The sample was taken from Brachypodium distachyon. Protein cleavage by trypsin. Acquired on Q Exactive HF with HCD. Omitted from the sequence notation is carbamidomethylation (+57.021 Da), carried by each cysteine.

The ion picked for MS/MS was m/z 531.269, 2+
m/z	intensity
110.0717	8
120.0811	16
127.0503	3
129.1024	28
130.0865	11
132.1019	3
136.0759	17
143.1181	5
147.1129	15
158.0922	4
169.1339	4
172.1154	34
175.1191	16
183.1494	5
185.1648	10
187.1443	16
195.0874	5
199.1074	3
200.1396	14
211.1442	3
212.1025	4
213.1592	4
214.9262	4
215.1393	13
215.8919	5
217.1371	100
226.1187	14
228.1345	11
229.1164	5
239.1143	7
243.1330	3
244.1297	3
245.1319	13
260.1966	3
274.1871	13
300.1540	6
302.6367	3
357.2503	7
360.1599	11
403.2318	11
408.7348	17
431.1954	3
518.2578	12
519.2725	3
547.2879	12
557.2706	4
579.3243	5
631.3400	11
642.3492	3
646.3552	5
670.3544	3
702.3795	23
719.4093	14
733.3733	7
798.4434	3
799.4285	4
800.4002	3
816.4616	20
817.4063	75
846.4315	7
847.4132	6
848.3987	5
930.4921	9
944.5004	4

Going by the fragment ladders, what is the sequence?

The precursor, m/z 531.269 with charge state 2+, has neutral mass 1060.523 Da.

y ladder, read from the C-terminal end, beginning with water plus a proton (19.018):
y1 175.1191: +156.1013 = R
y2 274.1871: +99.0680 = V
y3 403.2318: +129.0447 = E
y4 518.2578: +115.0260 = D
y5 631.3400: +113.0822 = L/I
y6 702.3795: +71.0395 = A
y7 817.4063: +115.0268 = D
y8 930.4921: +113.0858 = L/I
From the final y ion to the whole peptide (MH+): 131.04 = M

With a proton (1.007) as the starting point, the b ladder from the N-terminus reads:
b2 245.1319: +244.1246 = a gap that could be F + P, or L/I + M
b3 360.1599: +115.0280 = D
b4 431.1954: +71.0355 = A

The sequence assigned to this spectrum is MIDAIDEVR, and its computed mass is 1060.522 Da. The masses do not tell L from I, so that choice is not read from the ladders.

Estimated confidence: 99%
Marked peaks: 158.09 -> y1-NH3; 175.12 -> y1; 217.14 -> a2; 229.12 -> ID internal; 245.13 -> b2; 274.19 -> y2; 300.15 -> IDA internal; 360.16 -> b3; 403.23 -> y3; 431.20 -> b4; 518.26 -> y4; 631.34 -> y5; 702.38 -> y6; 817.41 -> y7; 930.49 -> y8